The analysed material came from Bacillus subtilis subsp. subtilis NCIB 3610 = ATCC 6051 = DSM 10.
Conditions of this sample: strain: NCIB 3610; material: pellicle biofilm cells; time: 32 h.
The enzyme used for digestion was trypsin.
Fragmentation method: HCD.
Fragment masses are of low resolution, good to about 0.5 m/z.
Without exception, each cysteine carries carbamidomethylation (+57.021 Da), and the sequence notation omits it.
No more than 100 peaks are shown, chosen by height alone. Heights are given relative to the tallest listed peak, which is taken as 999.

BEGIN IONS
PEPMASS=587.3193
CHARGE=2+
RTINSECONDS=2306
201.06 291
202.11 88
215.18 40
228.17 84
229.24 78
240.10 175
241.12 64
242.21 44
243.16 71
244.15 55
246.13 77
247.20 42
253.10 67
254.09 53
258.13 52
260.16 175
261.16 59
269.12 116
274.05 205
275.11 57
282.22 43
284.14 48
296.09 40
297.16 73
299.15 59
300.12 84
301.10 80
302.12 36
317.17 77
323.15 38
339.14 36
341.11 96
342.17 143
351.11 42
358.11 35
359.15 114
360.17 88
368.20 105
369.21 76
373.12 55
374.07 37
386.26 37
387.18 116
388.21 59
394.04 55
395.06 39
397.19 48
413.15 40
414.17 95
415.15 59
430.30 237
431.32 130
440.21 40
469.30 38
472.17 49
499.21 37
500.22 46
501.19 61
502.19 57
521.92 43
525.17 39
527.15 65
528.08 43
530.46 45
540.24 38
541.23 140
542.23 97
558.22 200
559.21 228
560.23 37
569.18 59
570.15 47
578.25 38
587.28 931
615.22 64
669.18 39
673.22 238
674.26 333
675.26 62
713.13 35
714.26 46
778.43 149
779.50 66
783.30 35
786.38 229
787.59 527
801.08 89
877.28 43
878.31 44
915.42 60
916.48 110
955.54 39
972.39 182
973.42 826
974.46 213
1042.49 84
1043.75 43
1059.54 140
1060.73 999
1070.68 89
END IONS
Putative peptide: LSGELDQ[Deamidated]GLLK (likely)
Neutral mass: 1172.624 Da
Matched peaks:
201.06  b2
240.10  b3-H2O
243.16  y2-NH3
258.13  b3
260.16  y2
359.15  a4
373.12  y3
387.18  b4
430.30  y4
500.22  b5
559.21  y5
560.23  y5 iso1
615.22  b6
674.26  y6
675.26  y6 iso1
783.30  b8-H2O
787.59  y7
916.48  y8
955.54  y9-H2O
973.42  y9
974.46  y9 iso1
1042.49  y10-H2O
1060.73  y10